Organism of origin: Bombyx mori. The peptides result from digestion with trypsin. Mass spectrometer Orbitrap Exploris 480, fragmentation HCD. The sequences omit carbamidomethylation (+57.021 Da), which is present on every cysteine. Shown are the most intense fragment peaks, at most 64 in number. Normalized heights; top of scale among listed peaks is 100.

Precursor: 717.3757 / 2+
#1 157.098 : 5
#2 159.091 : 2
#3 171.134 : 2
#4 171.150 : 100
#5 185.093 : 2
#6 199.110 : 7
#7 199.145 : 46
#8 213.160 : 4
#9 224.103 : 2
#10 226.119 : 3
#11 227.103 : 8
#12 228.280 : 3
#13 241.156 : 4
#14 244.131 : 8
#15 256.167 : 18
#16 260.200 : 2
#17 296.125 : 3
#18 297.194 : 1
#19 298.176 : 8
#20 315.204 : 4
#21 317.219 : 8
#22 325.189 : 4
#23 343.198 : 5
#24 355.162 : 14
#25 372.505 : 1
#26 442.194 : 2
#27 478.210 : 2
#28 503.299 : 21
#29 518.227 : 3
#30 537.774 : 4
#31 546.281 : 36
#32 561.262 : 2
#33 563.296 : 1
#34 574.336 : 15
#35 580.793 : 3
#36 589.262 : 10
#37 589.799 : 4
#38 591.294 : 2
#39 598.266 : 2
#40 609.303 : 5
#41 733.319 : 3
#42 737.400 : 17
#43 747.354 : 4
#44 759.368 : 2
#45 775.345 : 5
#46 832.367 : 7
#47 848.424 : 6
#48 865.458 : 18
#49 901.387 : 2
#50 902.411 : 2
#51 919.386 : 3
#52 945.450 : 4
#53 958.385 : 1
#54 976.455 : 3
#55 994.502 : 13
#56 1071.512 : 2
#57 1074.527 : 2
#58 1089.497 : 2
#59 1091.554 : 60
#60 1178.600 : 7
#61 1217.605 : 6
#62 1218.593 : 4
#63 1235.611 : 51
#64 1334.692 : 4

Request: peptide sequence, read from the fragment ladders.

With a charge of 2+, the precursor at m/z 717.3757 amounts to 1432.737 Da as a neutral molecule.

y series, C-terminal end first, starting from the mass of water plus a proton (19.018):
y2 260.200: +241.182 = possibly K + L/I (order not shown)
y3 317.219: +57.019 = G
y4 503.299: +186.080 = W
y5 574.336: +71.037 = A
y6 737.400: +163.064 = Y
y7 865.458: +128.058 = Q
y8 994.502: +129.044 = E
y9 1091.554: +97.052 = P
y11 1235.611: +144.057 = possibly G + S (order not shown)
Last y ion to MH+: 198.13 = a gap consistent with V + V

b series, read from the N-terminus, beginning at a proton (1.007):
b2 199.145: +198.138 = a gap consistent with V + V
b3 256.167: +57.022 = G
b4 343.198: +87.031 = S

Combined: <198.138>GSPEQYAWG<241.182>. These steps give only the mass of each gap.

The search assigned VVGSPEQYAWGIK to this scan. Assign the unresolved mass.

- VV: calculated 198.137, observed 198.138
- IK: calculated 241.179, observed 241.182
Total: 1432.735 Da calculated, 1432.737 Da from the precursor.

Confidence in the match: firm, 99%
Interpreted peaks:
int VG 157.10
imm W 159.09
a(2) 171.15
int SP 185.09
int PE-CO 199.11
b(2) 199.15
int VGS-H2O 226.12
int PE 227.10
int VGS 244.13
b(3) 256.17
y(2) 260.20
a(4) 315.20
y(3) 317.22
b(4)-H2O 325.19
b(4) 343.20
int PEQ 355.16
int SPEQ 442.19
int YAWG 478.21
y(4) 503.30
int PEQY 518.23
y(9)(2+) 546.28
y(5) 574.34
y(10)-H2O(2+) 580.79
int PEQYA 589.26
y(10)(2+) 589.80
y(11)-H2O(2+) 609.30
y(6) 737.40
int PEQYAW 775.35
y(7)-NH3 848.42
y(7) 865.46
y(8) 994.50
y(9)-NH3 1074.53
y(9) 1091.55
y(11)-H2O 1217.61
y(11)-NH3 1218.59
y(11) 1235.61